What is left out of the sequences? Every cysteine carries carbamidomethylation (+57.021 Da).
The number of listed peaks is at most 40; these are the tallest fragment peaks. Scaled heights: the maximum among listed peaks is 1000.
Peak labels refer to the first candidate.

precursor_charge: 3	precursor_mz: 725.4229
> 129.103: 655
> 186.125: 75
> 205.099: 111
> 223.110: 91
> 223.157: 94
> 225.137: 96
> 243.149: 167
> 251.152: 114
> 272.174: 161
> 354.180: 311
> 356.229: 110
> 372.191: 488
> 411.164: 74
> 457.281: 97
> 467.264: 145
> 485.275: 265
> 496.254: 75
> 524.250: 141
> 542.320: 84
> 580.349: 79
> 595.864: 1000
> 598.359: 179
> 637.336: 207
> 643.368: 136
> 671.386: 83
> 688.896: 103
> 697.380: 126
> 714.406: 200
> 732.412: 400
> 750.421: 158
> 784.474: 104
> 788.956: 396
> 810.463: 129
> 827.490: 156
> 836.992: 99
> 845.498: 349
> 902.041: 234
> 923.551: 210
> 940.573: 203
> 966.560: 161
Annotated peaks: 186.125 [internal GK] | 223.157 [internal HI-CO] | 225.137 [b3-H2O] | 243.149 [b3] | 251.152 [internal HI] | 272.174 [y2] | 354.180 [b4-H2O] | 356.229 [b7^2+] | 372.191 [b4] | 411.164 [internal SADH] | 457.281 [a5] | 467.264 [b5-H2O] | 485.275 [b5] | 542.320 [y5] | 580.349 [b6-H2O] | 595.864 [y11^2+] | 598.359 [b6] | 643.368 [y6] | 688.896 [y13^2+] | 697.380 [y7-NH3] | 714.406 [y7] | 732.412 [y14^2+] | 788.956 [y15^2+] | 810.463 [y8-NH3] | 827.490 [y8] | 836.992 [y16-NH3^2+] | 845.498 [y16^2+] | 902.041 [y17^2+] | 923.551 [y9-NH3] | 940.573 [y9] | 966.560 [y18^2+]
Leading candidate: GGKEILLSADHIIIATGGRPR
Estimated probability: 99%
Modifications: none | Formula: C95H164N30O28 | Error: +6.3 ppm | Intensity explained: 80% | Cleavages seen: 13 of 20 | Source protein: Thioredoxin reductase 2, mitochondrial (TXNRD2, Q9NNW7) | Organism: Homo sapiens

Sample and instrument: Species: Homo sapiens. Proteins were subjected to digestion with trypsin. Fragmentation: HCD.